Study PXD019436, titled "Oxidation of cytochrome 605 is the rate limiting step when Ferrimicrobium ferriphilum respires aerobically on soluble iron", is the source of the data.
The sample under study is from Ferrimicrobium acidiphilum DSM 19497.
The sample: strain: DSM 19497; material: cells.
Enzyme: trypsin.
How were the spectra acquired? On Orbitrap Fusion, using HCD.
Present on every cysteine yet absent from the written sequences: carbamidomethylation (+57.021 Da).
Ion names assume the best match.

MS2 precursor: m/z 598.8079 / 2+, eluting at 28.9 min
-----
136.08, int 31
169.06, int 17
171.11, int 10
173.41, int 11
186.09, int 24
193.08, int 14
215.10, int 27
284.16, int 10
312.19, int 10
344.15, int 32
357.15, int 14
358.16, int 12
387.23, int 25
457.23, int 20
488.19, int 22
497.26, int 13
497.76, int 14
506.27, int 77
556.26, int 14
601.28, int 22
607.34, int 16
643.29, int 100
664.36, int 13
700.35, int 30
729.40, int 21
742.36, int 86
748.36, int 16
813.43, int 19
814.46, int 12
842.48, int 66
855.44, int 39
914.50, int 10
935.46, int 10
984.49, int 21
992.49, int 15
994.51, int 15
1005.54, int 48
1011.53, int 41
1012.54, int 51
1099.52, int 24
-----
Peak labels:
* 357.15 = y3 +NSH
* 488.19 = y4 +M
* 601.28 = y5 +I
* 700.35 = y6 +V
* 813.43 = y7 +L
* 1011.53 = y9 +PT
* 506.27 = y9++
* 186.09 = b2 +GQ
* 994.51 = y9-NH3
* 497.76 = y9-NH3++
* 169.06 = b2-NH3
* 312.19 = PTL internal
* 1012.54 = y9 isotope
Peptide candidates:
1. GQPTLVIMNSH | 0.99
Monoisotopic mass: 1195.6019 Da | Mass error: -0.6 ppm | Species: Ferrimicrobium acidiphilum | Precursor neutral mass: 1195.601 Da | Peptide ends: one end was not made by the enzyme